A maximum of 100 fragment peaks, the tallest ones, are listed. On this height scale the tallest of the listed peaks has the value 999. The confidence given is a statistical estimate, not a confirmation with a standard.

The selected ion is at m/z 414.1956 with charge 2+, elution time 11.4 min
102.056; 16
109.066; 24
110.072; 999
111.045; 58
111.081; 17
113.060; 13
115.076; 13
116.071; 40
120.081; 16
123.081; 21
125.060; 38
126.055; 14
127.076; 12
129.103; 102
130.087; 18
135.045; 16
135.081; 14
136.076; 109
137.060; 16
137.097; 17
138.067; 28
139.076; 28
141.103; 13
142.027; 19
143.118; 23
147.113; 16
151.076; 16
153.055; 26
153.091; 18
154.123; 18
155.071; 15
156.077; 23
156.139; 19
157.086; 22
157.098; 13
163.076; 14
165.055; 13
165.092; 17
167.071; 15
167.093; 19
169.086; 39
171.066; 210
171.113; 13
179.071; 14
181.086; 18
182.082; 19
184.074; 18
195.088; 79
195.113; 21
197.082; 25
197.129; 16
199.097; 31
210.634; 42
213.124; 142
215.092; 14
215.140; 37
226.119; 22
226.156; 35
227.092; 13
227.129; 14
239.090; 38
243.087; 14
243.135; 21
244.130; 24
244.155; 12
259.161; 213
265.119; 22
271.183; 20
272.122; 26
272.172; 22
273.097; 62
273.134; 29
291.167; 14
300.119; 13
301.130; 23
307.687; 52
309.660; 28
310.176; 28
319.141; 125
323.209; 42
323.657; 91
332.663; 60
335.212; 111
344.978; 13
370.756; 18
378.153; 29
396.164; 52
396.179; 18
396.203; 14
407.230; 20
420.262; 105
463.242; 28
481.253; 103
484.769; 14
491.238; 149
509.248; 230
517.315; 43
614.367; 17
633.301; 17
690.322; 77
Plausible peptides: {"HGGGSLHY": "very high, 99%"}
Monoisotopic mass: 826.3722 Da; Error: +5.4 ppm; Share of listed intensity explained: 44%; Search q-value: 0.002; Protein: Neurofilament heavy polypeptide (Nefh, P19246); Protein positions: 19-26; Protein's organism: Mus musculus; Residues the ladder does not order: none
Matched peaks: 110.072 = Imm-H; 136.076 = Imm-Y; 155.071 = b4++; 167.093 = a2; 182.082 = y1; 195.088 = b2; 301.130 = y2-H2O; 319.141 = y2; 323.657 = b7++; 378.153 = b5-H2O; 396.164 = b5; 481.253 = a6; 491.238 = b6-H2O; 509.248 = b6; 633.301 = y6; 690.322 = y7

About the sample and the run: Biological source: Mus musculus. Heat-stabilized tissue extracted with 0.5% acetic acid or 6 M urea, 10 kDa MWCO filtration, C8 StageTips, no reduction/alkylation; nano-LC C18 160 min gradient on Q Exactive/QE HF, top6 HCD DDA. Sample conditions: material: brain; strain: C57BL/KS; genotype: Lepr db/+; health: lean control; time: age 15 weeks. Protease: none. The fragmentation method was HCD.